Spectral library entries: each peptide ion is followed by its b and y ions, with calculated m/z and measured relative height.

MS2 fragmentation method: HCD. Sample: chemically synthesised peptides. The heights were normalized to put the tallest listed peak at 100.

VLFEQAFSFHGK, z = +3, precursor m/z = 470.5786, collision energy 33
147.113 / 4 [y1]
171.100 / 1 [y3^2]
204.134 / 41 [y2]
213.160 / 53 [b2]
244.634 / 1 [y4^2]
288.150 / 4 [y5^2]
341.193 / 89 [y3]
360.228 / 7 [b3]
361.685 / 10 [y6^2]
397.203 / 5 [y7^2]
461.233 / 8 [y8^2]
488.262 / 34 [y4]
489.271 / 13 [b4]
525.754 / 8 [y9^2]
575.294 / 100 [y5]
599.288 / 14 [y10^2]
617.329 / 3 [b5]
655.830 / 3 [y11^2]
688.366 / 2 [b6]
722.362 / 85 [y6]
793.399 / 88 [y7]
921.458 / 38 [y8]
922.467 / 19 [b8]
1050.500 / 26 [y9]
1197.569 / 3 [y10]

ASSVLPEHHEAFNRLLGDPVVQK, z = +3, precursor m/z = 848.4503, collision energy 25
147.113 / 4 [y1]
275.171 / 4 [y2]
345.177 / 9 [b4]
458.261 / 10 [b5]
570.361 / 35 [y5]
821.415 / 9 [b8]
844.929 / 4 [b15^2]
930.497 / 100 [y16^2]
987.495 / 30 [b18^2]
1043.545 / 42 [y18^2]
1085.556 / 6 [b20^2]
1100.087 / 4 [y19^2]
1135.090 / 9 [b21^2]

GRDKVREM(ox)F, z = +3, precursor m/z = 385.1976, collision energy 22
166.086 / 30 [y1]
214.130 / 2 [b2]
229.130 / 3 [b4^2]
278.664 / 7 [b5^2]
313.122 / 4 [y2]
329.157 / 11 [b3]
356.714 / 11 [b6^2]
413.218 / 7 [y6^2]
421.236 / 25 [b7^2]
457.252 / 14 [b4]
470.731 / 2 [y7^2]
494.753 / 100 [b8^2]
598.265 / 14 [y4]
697.334 / 6 [y5]

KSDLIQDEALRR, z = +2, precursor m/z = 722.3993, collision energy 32
175.119 / 54 [y1]
216.134 / 3 [b2]
331.161 / 8 [b3]
444.238 / 11 [y7^2]
444.245 / 11 [b4]
444.304 / 3 [y3]
500.780 / 5 [y8^2]
515.341 / 9 [y4]
557.322 / 100 [y9^2]
557.329 / 100 [b5]
614.836 / 17 [y10^2]
644.384 / 42 [y5]
658.352 / 17 [y11^2]
759.411 / 4 [y6]
800.415 / 31 [b7]
887.469 / 10 [y7]
929.457 / 7 [b8]
1269.680 / 14 [b11]

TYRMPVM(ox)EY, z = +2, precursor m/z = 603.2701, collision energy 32
182.081 / 76 [y1]
265.118 / 6 [b2]
276.634 / 6 [b4^2]
311.124 / 5 [y2]
325.160 / 17 [b5^2]
374.694 / 11 [b6^2]
421.219 / 34 [b3]
448.212 / 12 [b7^2]
458.159 / 16 [y3]
512.733 / 5 [b8^2]
552.260 / 30 [b4]
649.313 / 6 [b5]
654.280 / 8 [y5]
748.381 / 100 [b6]
895.416 / 49 [b7]
941.422 / 13 [y7]
1024.459 / 19 [b8]

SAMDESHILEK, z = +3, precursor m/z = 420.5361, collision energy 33
147.113 / 85 [y1]
159.076 / 98 [b2]
276.155 / 39 [y2]
290.117 / 4 [b3]
320.195 / 9 [y5^2]
363.711 / 27 [y6^2]
389.239 / 53 [y3]
428.232 / 23 [y7^2]
485.746 / 100 [y8^2]
502.324 / 41 [y4]
551.266 / 83 [y9^2]
586.784 / 14 [y10^2]
639.382 / 32 [y5]
726.414 / 58 [y6]
855.457 / 33 [y7]
970.484 / 86 [y8]

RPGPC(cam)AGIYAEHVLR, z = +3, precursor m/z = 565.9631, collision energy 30
175.119 / 27 [y1]
254.161 / 5 [b2]
262.669 / 32 [y4^2]
288.203 / 11 [y2]
320.155 / 6 [b6^2]
327.190 / 5 [y5^2]
348.666 / 34 [b7^2]
362.709 / 24 [y6^2]
387.271 / 25 [y3]
405.208 / 21 [b8^2]
444.240 / 52 [y7^2]
486.740 / 12 [b9^2]
500.782 / 5 [y8^2]
522.258 / 17 [b10^2]
524.330 / 52 [y4]
568.266 / 6 [b5]
639.303 / 5 [b6]
653.373 / 52 [y5]
655.309 / 15 [b12^2]
696.325 / 100 [b7]
704.843 / 11 [b13^2]
724.410 / 81 [y6]
761.385 / 5 [b14^2]
770.390 / 11 [y14^2]
809.409 / 92 [b8]
887.473 / 93 [y7]
972.472 / 21 [b9]
1043.509 / 11 [b10]
1057.579 / 5 [y9]
1172.552 / 12 [b11]

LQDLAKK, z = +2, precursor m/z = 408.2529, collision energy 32
147.113 / 37 [y1]
242.150 / 31 [b2]
275.208 / 34 [y2]
346.245 / 23 [y3]
351.711 / 6 [y6^2]
357.177 / 28 [b3]
459.329 / 23 [y4]
574.356 / 100 [y5]
702.414 / 50 [y6]

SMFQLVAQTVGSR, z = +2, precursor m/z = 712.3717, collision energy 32
175.119 / 9 [y1]
219.080 / 29 [b2]
262.151 / 5 [y2]
319.172 / 19 [y3]
366.148 / 14 [b3]
418.241 / 12 [y4]
494.207 / 14 [b4]
519.289 / 19 [y5]
607.291 / 11 [b5]
647.347 / 28 [y6]
706.359 / 2 [b6]
718.384 / 100 [y7]
777.396 / 2 [b7]
817.453 / 94 [y8]
930.537 / 60 [y9]
1058.595 / 20 [y10]
1205.664 / 10 [y11]
1249.625 / 1 [b12]

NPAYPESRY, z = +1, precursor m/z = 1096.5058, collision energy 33
212.103 / 76 [b2]
283.140 / 60 [b3]
338.182 / 8 [y2]
425.214 / 100 [y3]
446.203 / 28 [b4]
554.257 / 3 [y4]
651.310 / 55 [y5]
672.299 / 4 [b6]
759.331 / 4 [b7]
814.373 / 24 [y6]
885.410 / 22 [y7]
915.432 / 46 [b8]
982.463 / 21 [y8]

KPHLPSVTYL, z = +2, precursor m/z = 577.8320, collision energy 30
132.102 / 21 [y1]
226.155 / 24 [b2]
295.165 / 82 [y2]
330.695 / 3 [b6^2]
363.214 / 8 [b3]
380.229 / 12 [b7^2]
396.213 / 7 [y3]
430.753 / 49 [b8^2]
476.298 / 44 [b4]
512.285 / 31 [b9^2]
573.351 / 1 [b5]
660.383 / 8 [b6]
679.366 / 16 [y6]
759.451 / 48 [b7]
792.450 / 3 [y7]
860.499 / 100 [b8]
929.509 / 7 [y8]
1023.562 / 29 [b9]

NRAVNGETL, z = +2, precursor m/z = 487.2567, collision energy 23
132.102 / 21 [y1]
233.150 / 59 [y2]
271.151 / 3 [b2]
278.154 / 1 [b5^2]
306.664 / 1 [b6^2]
342.188 / 2 [b3]
371.186 / 10 [b7^2]
419.214 / 1 [y4]
421.709 / 27 [b8^2]
441.257 / 20 [b4]
533.257 / 3 [y5]
555.300 / 14 [b5]
612.321 / 9 [b6]
632.325 / 1 [y6]
703.362 / 1 [y7]
741.364 / 100 [b7]
842.411 / 40 [b8]
859.463 / 1 [y8]

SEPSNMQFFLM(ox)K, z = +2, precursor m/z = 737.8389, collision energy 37
147.113 / 48 [y1]
217.082 / 47 [b2]
294.148 / 100 [y2]
407.232 / 49 [y3]
554.301 / 45 [y4]
629.802 / 7 [y10^2]
701.369 / 39 [y5]
829.428 / 17 [y6]
960.468 / 12 [y7]
1074.511 / 12 [y8]
1161.543 / 21 [y9]
1258.596 / 6 [y10]

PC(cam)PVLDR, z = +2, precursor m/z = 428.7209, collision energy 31
175.119 / 12 [y1]
258.091 / 35 [b2]
290.146 / 1 [y2]
300.179 / 6 [y5^2]
355.143 / 1 [b3]
380.195 / 8 [y6^2]
403.230 / 4 [y3]
454.212 / 1 [b4]
502.298 / 4 [y4]
599.351 / 100 [y5]
682.323 / 1 [b6]
759.382 / 12 [y6]